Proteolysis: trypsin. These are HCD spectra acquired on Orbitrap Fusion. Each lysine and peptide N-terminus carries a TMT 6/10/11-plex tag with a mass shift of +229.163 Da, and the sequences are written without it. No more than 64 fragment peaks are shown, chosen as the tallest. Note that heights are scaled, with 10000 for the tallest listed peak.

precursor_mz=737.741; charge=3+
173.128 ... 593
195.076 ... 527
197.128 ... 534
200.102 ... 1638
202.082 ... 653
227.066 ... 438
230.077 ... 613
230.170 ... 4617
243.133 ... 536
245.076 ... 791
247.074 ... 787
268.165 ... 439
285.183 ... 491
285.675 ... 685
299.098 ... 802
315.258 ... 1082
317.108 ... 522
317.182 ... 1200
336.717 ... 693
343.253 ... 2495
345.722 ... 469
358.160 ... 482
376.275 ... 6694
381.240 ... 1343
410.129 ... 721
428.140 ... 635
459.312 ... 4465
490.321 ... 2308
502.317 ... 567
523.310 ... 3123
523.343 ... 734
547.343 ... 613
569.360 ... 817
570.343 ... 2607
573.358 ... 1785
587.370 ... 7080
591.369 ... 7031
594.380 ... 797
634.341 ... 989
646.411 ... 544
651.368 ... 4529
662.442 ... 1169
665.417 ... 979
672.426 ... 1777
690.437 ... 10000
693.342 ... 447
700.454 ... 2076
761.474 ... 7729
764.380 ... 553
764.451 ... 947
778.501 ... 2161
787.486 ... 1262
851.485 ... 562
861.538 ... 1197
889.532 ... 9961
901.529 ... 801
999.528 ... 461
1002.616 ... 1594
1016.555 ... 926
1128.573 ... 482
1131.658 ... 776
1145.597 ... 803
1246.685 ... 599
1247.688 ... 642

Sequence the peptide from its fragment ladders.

Precursor neutral mass is 2210.201 Da (m/z 737.741, charge state 3+).

y ions, from the C-terminus, starting at water plus a proton (19.018):
y1 376.275: +357.257 = K(+229.16)
y2 523.310: +147.035 = M(+15.99)
y3 651.368: +128.058 = Q
y4 764.451: +113.083 = L/I
y5 851.485: +87.034 = S
MH+ - last y ion: 1359.72 = an unresolved gap

We read the b series from the N-terminus, starting from a proton (1.007):
b1 343.253: +342.246 = L/I with the terminal +229.16
b2 490.321: +147.068 = F
b3 591.369: +101.048 = T
b4 690.437: +99.068 = V
b5 761.474: +71.037 = A
b6 889.532: +128.058 = Q
b7 1002.616: +113.084 = L/I
b8 1131.658: +129.042 = E
b9 1246.685: +115.027 = D

Across the two ladders, b 1246.685 to the complement of y 851.485: 114.05 = N

With a calculated mass of 2210.202 Da, IFTVAQIEDNSIQM(+15.99)K is the matched peptide. The mass differences alone cannot distinguish L from I.

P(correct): 0.99
Identified fragments:
y1	376.28
y2	523.31
y3	651.37
y4	764.45
y5	851.49
b1	343.25
b2	490.32
b3	591.37
b4	690.44
b5	761.47
b6	889.53
b7	1002.62
b8	1131.66
b9	1246.69
y2-64	459.31
y3-64	587.37
y3-17	634.34
y4-64	700.45
y5-64	787.49
y6-64	901.53
y7-64	1016.56
y8-64	1145.60
b3-18	573.36
b4-18	672.43
a1	315.26
a4	662.44
a6	861.54
AQ internal	200.10
NS internal	202.08
ED-18 internal	227.07
DN internal	230.08
IE internal	243.13
ED internal	245.08
DNS-18 internal	299.10
DNS internal	317.11
IED internal	358.16
cleaved tag	230.17
b9 M+1	1247.69